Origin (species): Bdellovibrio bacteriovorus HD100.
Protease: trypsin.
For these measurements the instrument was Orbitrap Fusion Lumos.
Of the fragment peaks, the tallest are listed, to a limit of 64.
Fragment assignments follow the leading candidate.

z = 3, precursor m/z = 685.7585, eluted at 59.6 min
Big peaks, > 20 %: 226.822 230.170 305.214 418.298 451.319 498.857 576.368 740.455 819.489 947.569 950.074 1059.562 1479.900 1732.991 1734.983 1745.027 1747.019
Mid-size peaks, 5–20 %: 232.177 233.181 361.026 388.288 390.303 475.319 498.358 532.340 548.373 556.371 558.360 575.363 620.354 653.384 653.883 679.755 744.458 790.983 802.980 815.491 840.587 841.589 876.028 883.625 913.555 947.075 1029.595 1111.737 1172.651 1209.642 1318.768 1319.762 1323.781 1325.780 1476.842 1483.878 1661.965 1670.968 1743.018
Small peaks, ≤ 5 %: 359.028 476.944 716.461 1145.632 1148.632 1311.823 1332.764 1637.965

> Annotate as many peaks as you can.
451.319 is y1 +K[TMTpro] | 883.625 is y2 +K[TMTpro] | 498.857 is y3^2 +L | 1111.737 is y4 +D | 556.371 is y4^2 | 1311.823 is y6 +AE | 1479.900 is y8 +PA | 740.455 is y8^2 | 790.983 is y9^2 +T | 1637.965 is y10 +G | 819.489 is y10^2 | 418.298 is b1 +[TMTpro]-L | 475.319 is b2 +G | 576.368 is b3 +T | 744.458 is b5 +PA | 815.491 is b6 +A | 1059.562 is b8 +ED | 1172.651 is b9 +L | 802.980 is b10^2 +K[TMTpro] | 558.360 is b3-H2O | 390.303 is a1 | 548.373 is a3 | 716.461 is a5 | 679.755 is p-H2O^3 | 305.214 is whole tag

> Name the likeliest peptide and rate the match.
[TMTpro]-LGTPAAEDLK[TMTpro]K[TMTpro]
Assignment confidence: firm

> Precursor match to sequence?
By calculation the m/z is 685.7592, which means an error of -1.0 ppm.